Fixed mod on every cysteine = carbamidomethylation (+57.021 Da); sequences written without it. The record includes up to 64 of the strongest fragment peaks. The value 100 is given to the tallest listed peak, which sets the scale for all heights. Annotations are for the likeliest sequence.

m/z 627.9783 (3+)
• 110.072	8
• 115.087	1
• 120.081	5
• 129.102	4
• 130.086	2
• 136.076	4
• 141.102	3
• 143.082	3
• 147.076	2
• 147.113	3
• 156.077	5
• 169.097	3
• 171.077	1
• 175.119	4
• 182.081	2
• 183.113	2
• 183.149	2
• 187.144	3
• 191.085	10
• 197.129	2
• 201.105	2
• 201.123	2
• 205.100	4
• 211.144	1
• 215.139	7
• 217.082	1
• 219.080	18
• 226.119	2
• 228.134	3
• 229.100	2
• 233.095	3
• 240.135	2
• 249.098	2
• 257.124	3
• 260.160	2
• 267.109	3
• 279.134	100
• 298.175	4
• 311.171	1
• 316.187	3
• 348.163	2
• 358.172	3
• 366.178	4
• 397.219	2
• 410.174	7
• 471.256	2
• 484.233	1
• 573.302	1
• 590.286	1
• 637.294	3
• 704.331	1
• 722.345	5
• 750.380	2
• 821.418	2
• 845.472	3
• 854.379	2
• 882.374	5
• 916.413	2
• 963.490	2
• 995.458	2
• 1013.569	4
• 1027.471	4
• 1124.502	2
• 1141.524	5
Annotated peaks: 110.072 immonium H, 156.077 y1, 240.135 b4^2, 249.098 b2-H2O, 257.124 y2, 267.109 b2, 348.163 b3-H2O, 358.172 y3, 366.178 b3, 471.256 y4, 590.286 b5-H2O, 704.331 b6-H2O, 722.345 b6, 821.418 b7
ID: EHVIENVTSESSVLTTH - very strong
Error: +0.8 ppm
Share of listed intensity explained: 15%
Backbone bonds with an ion: 9 of 16
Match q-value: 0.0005
From protein: Muscle-specific protein 300 kDa isoform X1 (LOC118265080, A0A9R0F4L3)
Measured neutral mass: 1880.913 Da

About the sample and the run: Organisms in this study: Spodoptera frugiperda and Trichoplusia ni. Conditions of this sample: strain: Sf21; material: cells; extract: tryptic peptides, high pH reversed-phase prefractionated; method: MaxQuant Andromeda peak list, HCD FTMS. Cleaved with trypsin. Charge deconvolution was applied to those fragments whose charge was readable.